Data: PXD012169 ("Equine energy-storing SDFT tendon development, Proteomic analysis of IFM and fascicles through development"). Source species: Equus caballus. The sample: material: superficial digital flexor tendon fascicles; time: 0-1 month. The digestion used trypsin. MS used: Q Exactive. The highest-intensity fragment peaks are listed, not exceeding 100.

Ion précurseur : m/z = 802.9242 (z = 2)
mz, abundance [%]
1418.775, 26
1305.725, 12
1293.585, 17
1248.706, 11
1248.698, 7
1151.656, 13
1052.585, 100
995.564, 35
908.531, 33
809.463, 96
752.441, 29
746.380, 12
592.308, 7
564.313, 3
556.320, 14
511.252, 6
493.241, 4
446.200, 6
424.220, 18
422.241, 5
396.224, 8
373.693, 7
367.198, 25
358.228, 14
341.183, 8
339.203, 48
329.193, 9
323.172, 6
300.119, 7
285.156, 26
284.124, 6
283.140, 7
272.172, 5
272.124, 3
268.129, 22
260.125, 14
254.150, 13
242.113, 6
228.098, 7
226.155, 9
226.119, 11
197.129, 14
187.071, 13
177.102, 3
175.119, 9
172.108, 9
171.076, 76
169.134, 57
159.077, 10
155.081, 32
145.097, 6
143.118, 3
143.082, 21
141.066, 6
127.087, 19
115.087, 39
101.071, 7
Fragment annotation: [(175.119, "y1 +R"), (272.172, "y2 +P"), (329.193, "y3 +G"), (556.320, "y6 +GAV"), (752.441, "y8 +PV"), (809.463, "y9 +G"), (908.531, "y10 +V"), (995.564, "y11 +S"), (1052.585, "y12 +G"), (1151.656, "y13 +V"), (1248.706, "y14 +P"), (1305.725, "y15 +G"), (1418.775, "y16 +P(+15.99)"), (187.071, "b2 +GE"), (300.119, "b3 +P(+15.99)"), (159.077, "a2"), (272.124, "a3"), (127.087, "int GP-CO"), (143.082, "int P(+15.99)G-CO"), (155.081, "int GP"), (169.134, "int PV-CO"), (171.076, "int P(+15.99)G"), (197.129, "int PV"), (254.150, "int GPV"), (268.129, "int P(+15.99)GP"), (285.156, "int GAVG"), (341.183, "int PVGS"), (367.198, "int P(+15.99)GPV"), (424.220, "int P(+15.99)GPVG"), (511.252, "int P(+15.99)GPVGS")]
Peptide call: GEP(+15.99)GPVGSVGPVGAVGPR (prob. 90%)
Formula: C69H113N21O23 | Calculated monoisotopic mass: 1603.8318 Da | Matched intensity: 73% | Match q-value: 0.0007 | Protein match: Collagen type I alpha 2 chain (COL1A2, F6RTI8) | Taxon: Equus caballus